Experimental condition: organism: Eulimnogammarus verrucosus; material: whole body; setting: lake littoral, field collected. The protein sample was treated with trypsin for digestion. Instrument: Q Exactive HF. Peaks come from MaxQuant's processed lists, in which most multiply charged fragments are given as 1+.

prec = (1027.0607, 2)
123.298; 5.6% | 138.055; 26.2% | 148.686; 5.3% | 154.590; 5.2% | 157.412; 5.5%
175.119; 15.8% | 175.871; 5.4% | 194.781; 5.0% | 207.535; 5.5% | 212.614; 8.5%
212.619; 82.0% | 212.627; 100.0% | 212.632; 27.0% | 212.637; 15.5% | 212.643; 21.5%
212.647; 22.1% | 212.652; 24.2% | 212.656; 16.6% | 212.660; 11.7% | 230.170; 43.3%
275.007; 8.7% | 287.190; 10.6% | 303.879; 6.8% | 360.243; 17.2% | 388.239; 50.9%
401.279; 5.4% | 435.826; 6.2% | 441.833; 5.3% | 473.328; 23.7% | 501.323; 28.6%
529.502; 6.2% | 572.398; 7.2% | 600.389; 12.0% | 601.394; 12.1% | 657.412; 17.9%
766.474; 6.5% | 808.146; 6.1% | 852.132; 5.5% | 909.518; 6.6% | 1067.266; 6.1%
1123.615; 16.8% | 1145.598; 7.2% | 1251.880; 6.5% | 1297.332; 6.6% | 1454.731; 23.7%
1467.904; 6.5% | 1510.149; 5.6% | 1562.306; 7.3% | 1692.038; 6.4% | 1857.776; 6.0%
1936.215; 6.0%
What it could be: {"[TMT6plex]-GTLVGHNGWVTQIATNR": "90%"}
Modifications: a TMT 6/10/11-plex tag on the N-terminus
Calculated monoisotopic mass: 2052.1068 Da
Precursor mass error: +0.0 ppm
Explained intensity: 29%
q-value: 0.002
Precursor neutral mass: 2052.107 Da
Assigned peaks: {"175.119": "y1", "230.170": "tag ion", "287.190": "b1", "360.243": "a2", "388.239": "b2", "473.328": "a3", "501.323": "b3", "572.398": "a4", "600.389": "b4", "657.412": "b5", "1145.598": "y10"}